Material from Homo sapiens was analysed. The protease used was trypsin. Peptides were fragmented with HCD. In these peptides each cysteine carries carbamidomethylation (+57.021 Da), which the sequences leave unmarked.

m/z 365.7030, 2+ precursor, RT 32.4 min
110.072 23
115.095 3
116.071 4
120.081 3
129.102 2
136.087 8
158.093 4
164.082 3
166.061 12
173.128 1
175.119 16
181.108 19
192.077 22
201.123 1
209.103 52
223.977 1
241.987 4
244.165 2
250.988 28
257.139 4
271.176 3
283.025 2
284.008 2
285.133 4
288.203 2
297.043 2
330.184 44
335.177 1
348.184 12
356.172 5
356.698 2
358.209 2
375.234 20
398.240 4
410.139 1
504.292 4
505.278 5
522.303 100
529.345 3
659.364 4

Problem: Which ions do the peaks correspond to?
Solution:
  175.119 y1
  288.203 y2
  375.234 y3
  522.303 y4
  659.364 y5
  330.184 y5²⁺
  209.103 b2
  356.172 b3
  158.093 y1-NH3
  271.176 y2-NH3
  358.209 y3-NH3
  504.292 y4-H2O
  505.278 y4-NH3
  181.108 a2
  356.698 parent-H2O²⁺
  173.128 internal-SL-CO
  201.123 internal-SL
  257.139 internal-HF-CO
  285.133 internal-HF
  110.072 Imm-H
  120.081 Imm-F

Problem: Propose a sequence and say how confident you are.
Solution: AHFSLR - 99%

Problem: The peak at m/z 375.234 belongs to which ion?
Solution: The ion observed at m/z 375.234 is y3. It represents the last 3 residues (SLR), charge 1+.

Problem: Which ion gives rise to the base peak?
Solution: m/z: 522.303 | Ion: y4 | Description: the last 4 residues (FSLR), charge 1+

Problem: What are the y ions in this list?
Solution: y1, y2, y3, y4 and y5.